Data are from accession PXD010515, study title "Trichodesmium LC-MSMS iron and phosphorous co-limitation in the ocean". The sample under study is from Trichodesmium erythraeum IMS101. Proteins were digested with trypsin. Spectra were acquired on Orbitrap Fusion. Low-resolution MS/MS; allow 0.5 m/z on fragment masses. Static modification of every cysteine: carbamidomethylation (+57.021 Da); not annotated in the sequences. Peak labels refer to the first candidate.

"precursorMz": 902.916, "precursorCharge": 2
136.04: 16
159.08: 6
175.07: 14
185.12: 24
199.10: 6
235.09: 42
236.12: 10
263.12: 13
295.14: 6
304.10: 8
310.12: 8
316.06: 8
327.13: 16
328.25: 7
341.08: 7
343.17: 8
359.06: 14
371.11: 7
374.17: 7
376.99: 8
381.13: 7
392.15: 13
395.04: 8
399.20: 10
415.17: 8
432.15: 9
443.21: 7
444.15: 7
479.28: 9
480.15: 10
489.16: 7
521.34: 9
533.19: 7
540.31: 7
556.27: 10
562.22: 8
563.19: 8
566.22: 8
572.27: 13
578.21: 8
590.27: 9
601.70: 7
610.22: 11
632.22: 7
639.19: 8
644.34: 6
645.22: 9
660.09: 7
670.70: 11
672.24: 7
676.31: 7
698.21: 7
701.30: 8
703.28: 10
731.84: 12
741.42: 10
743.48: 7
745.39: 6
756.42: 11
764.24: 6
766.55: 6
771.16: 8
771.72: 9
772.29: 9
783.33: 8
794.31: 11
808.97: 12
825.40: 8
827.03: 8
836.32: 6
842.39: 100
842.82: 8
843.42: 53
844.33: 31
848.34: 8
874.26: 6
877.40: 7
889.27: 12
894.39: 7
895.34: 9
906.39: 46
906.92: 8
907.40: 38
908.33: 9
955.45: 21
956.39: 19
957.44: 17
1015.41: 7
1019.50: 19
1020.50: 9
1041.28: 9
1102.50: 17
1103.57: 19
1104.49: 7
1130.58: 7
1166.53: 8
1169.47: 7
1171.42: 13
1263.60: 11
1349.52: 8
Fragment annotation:
y1 +R: 175.07
y5: 533.19
y8 +PEM[Oxidation]: 906.39
y9 +L: 1019.50
y10 +F: 1166.53
y13^2 +ESC: 771.72
b2 +YV: 263.12
b3 +E: 392.15
b4 +S: 479.28
b5 +C: 639.19
b3-H2O: 374.17
a2: 235.09
y9 M+1: 1020.50
Peptide: YVESCFLPEM[Oxidation]LASSR
Estimated confidence: 99%
Next best: none in contention
PTMs: oxidation on M10
Theoretical neutral mass: 1803.8172 Da
Backbone bonds with an ion: 8 of 14
Order taken from the database: Y1-V2, P8-M10, L11-S14